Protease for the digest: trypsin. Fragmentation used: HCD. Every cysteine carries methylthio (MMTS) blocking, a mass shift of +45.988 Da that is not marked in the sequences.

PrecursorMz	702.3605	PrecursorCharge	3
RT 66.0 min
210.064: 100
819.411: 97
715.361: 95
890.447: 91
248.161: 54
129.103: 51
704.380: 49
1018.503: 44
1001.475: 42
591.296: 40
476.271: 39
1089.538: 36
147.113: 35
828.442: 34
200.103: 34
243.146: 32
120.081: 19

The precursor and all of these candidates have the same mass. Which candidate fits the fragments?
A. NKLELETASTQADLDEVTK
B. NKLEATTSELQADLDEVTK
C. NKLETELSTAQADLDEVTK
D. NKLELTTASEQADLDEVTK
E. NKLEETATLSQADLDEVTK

C, sequence NKLETELSTAQADLDEVTK. Match counts for b and y ions: 10 for A, 9 for B, 12 for C, 9 for D and 10 for E.

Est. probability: 99%
Peak identities:
819.411 → y7
715.361 → b6
890.447 → y8
248.161 → y2
129.103 → y1-H2O
704.380 → y6
1018.503 → y9
1001.475 → y9-NH3
591.296 → y5
476.271 → y4
1089.538 → y10
147.113 → y1
828.442 → b7
200.103 → int AQ
243.146 → b2